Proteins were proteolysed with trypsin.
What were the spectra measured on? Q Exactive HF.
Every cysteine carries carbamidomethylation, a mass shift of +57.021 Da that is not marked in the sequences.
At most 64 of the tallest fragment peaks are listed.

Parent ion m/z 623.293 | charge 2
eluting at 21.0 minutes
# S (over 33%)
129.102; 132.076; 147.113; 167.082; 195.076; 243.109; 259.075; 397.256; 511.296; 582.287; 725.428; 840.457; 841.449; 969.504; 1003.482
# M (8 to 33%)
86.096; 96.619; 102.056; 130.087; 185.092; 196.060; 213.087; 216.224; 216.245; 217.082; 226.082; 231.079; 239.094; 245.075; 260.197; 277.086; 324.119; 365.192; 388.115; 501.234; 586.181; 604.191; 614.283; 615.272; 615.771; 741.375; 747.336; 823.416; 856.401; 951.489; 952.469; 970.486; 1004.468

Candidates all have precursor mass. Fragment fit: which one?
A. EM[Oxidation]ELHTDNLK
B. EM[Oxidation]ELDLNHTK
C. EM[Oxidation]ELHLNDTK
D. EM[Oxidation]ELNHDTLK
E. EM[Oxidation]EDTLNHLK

Result: E, EM[Oxidation]EDTLNHLK.

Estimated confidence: 99%
Assigned peaks:
* 147.11 = y1
* 260.20 = y2
* 397.26 = y3
* 511.30 = y4
* 725.43 = y6
* 840.46 = y7
* 969.50 = y8
* 277.09 = b2
* 129.10 = y1-H2O
* 130.09 = y1-NH3
* 951.49 = y8-H2O
* 952.47 = y8-NH3
* 213.09 = b2-CH4SO
* 259.08 = b2-H2O
* 388.12 = b3-H2O
* 604.19 = b5-H2O
* 102.06 = a1
* 614.28 = precursor-H2O++
* 217.08 = internal DT
* 245.08 = internal ED
* 365.19 = internal LNH
* 86.10 = imm. L/I